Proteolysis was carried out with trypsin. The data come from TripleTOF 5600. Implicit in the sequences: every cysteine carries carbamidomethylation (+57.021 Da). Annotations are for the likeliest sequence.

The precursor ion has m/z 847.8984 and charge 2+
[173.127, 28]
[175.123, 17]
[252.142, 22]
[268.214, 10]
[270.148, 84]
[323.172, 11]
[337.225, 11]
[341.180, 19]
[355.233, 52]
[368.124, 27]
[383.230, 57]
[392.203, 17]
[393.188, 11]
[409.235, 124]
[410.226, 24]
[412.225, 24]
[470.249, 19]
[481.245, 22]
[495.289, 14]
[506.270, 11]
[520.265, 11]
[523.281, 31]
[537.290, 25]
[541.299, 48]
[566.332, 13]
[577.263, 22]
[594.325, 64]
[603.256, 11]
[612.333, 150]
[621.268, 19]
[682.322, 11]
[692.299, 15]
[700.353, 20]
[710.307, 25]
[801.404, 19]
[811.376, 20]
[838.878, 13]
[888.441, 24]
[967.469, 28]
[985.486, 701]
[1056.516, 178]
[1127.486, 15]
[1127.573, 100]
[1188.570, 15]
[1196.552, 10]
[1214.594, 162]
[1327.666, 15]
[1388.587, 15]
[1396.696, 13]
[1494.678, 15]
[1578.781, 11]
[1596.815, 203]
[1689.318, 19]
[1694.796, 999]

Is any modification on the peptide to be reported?
Yes, it is modified: phosphorylation on S3.

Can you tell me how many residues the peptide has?
Length: 15 residues.

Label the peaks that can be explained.
409.24 (y3 +PHR); 537.29 (y4 +Q); 700.35 (y5 +Y); 801.40 (y6 +T); 888.44 (y7 +S); 985.49 (y8 +P); 1056.52 (y9 +A); 1127.57 (y10 +A); 1214.59 (y11 +S); 1327.67 (y12 +L); 1494.68 (y13 +S(+79.97)); 368.12 (b3 +SIS(+79.97)); 710.31 (b7); 392.20 (y3-17); 520.27 (y4-17); 967.47 (y8-18); 1396.70 (y13-98); 270.15 (b3-98); 383.23 (b4-98); 541.30 (b6-98); 621.27 (b6-18); 612.33 (b7-98); 692.30 (b7-18); 1188.57 (b12-98); 173.13 (a2); 682.32 (a7); 838.88 (precursor-18^2); 1694.80 (precursor); 577.26 (int PSTYQ)

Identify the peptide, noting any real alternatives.
SIS(+79.97)LSAAPSTYQPHR, 0.90; else S(+79.97)ISLSAAPSTYQPHR, 0.10
Localization is not certain.

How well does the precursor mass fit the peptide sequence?
Calc. m/z 847.8985, error -0.1 ppm.